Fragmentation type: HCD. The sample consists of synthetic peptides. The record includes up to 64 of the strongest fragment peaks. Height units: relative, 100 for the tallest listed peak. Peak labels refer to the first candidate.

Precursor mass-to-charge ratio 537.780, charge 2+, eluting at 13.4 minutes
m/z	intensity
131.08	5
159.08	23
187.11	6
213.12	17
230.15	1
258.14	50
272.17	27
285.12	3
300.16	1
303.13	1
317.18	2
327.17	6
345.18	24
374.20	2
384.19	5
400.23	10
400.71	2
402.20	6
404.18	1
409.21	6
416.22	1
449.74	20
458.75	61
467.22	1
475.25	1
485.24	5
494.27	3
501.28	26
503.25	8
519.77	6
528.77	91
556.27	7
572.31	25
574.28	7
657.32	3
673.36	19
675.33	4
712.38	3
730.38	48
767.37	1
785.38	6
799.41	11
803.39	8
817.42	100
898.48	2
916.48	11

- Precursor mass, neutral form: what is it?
  1073.545 Da, calculated as (m/z − 1.00728) × 2.

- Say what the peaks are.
  272.17 y2
400.23 y3
501.28 y4
572.31 y5
673.36 y6
730.38 y7
817.42 y8
409.21 y8²⁺
916.48 y9
458.75 y9²⁺
494.27 y10²⁺
159.08 b2
258.14 b3
345.18 b4
402.20 b5
503.25 b6
574.28 b7
675.33 b8
803.39 b9
712.38 y7-H2O
799.41 y8-H2O
898.48 y9-H2O
449.74 y9-H2O²⁺
327.17 b4-H2O
384.19 b5-H2O
485.24 b6-H2O
556.27 b7-H2O
657.32 b8-H2O
785.38 b9-H2O
131.08 a2
230.15 a3
317.18 a4
374.20 a5
528.77 precursor-H2O²⁺
187.11 internal VS

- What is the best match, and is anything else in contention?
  {"SAVSGTATQPR": "99%"}

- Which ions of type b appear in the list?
  b2, b3, b4, b5, b6, b7, b8 and b9.

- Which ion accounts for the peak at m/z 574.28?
  m/z 574.28 corresponds to b7, i.e. the first 7 residues (SAVSGTA), charge 1+.